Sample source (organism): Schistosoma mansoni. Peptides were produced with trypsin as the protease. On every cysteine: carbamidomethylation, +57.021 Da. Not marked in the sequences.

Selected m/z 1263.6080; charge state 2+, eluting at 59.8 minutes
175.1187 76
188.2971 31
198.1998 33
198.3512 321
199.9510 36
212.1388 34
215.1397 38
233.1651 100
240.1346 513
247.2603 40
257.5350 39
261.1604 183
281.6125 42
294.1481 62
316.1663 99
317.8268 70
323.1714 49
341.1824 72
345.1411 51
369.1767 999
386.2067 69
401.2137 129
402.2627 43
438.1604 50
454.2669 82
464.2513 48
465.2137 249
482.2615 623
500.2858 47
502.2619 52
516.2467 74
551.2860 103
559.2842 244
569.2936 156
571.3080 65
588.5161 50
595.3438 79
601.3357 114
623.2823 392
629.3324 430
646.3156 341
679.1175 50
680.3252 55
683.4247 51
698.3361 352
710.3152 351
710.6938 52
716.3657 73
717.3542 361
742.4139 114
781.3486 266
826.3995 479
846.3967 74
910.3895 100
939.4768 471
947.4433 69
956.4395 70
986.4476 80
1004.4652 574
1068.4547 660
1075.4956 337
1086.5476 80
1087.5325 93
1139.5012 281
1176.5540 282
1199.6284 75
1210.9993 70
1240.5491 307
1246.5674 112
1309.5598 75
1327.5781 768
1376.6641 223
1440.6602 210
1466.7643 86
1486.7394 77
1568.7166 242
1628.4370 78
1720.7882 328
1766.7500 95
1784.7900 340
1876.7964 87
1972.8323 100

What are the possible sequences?
IFPAAELSEQISTAGTEASGTGNM[Oxidation]K - almost certain, 99%

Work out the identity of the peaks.
369.1767 is internal PAAE | 1327.5781 is y14 | 1068.4547 is y11 | 482.2615 is internal PAAEL | 1004.4652 is y11-CH4SO | 240.1346 is internal PAA | 629.3324 is b6 | 623.2823 is y6 | 717.3542 is y8-CH4SO | 710.3152 is y7 | 646.3156 is y7-CH4SO | 1784.7900 is y18 | 1075.4956 is y12-CH4SO | 1720.7882 is y18-CH4SO | 1240.5491 is y13 | 1176.5540 is y13-CH4SO | 1139.5012 is y12 | 781.3486 is y8 | 465.2137 is y4 | 559.2842 is y6-CH4SO | 1568.7166 is y16 | 1376.6641 is y15-CH4SO | 1440.6602 is y15 | 261.1604 is b2 | 569.2936 is internal PAAELS | 401.2137 is y4-CH4SO | 742.4139 is b7 | 601.3357 is a6 | 910.3895 is y9 | 233.1651 is a2 | 316.1663 is internal FPA | 1086.5476 is b10 | 1199.6284 is b11 | 1309.5598 is y14-H2O | 846.3967 is y9-CH4SO | 947.4433 is y10-CH4SO | 294.1481 is y2 | 502.2619 is y5-CH4SO | 345.1411 is internal SEQ | 500.2858 is b5

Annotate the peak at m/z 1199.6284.
m/z 1199.6284 = b11; the first 11 residues (IFPAAELSEQI), charge 1+.

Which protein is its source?
Alpha-1,4 glucan phosphorylase (A0A3Q0KNL7), residues 652 to 676.

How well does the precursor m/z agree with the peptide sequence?
The calculated m/z comes out at 1263.6051, for an error of +2.3 ppm.